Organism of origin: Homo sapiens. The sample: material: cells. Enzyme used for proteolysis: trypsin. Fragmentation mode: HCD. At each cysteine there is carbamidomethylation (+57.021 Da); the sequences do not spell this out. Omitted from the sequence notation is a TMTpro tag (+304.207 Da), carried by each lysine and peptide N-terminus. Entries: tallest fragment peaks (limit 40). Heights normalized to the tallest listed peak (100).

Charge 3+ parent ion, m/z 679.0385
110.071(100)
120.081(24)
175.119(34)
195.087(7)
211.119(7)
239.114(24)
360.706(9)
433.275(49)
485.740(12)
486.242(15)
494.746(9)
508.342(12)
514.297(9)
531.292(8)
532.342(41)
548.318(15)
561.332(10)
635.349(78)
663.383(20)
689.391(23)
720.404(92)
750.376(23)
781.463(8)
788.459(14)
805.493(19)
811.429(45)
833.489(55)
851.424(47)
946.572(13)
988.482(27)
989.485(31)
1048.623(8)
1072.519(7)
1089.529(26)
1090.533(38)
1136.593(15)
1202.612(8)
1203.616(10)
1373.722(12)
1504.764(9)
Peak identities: 175.119 is y1 +R, 548.318 is y4 +PYI, 635.349 is y5 +S, 750.376 is y6 +D, 851.424 is y7 +T, 988.482 is y8 +H, 494.746 is y8^2, 1089.529 is y9 +T, 1202.612 is y10 +I, 433.275 is b1 +Q, 532.342 is b2 +V, 663.383 is b3 +M, 720.404 is b4 +G, 833.489 is b5 +L, 946.572 is b6 +I, 531.292 is y4-NH3, 485.740 is y8-H2O^2, 805.493 is a5, 211.119 is int(TH-CO), 239.114 is int(TH), 110.071 is imm. H, 989.485 is y8+i, 1203.616 is y10+i
Candidates:
  QVMGLITHTDSPYIR [very high]
Modifications: only the fixed ones; Calculated mass: 2034.0893 Da; Error: +2.2 ppm; Explained intensity: 74%; Cleavages seen: 12 of 14; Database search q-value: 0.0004; Protein: Pre-mRNA-splicing factor 38B (PRPF38B, Q5VTL8); Protein's organism: Homo sapiens; Observed mass: 2034.094 Da; Residues whose order the peaks leave open: P12-I14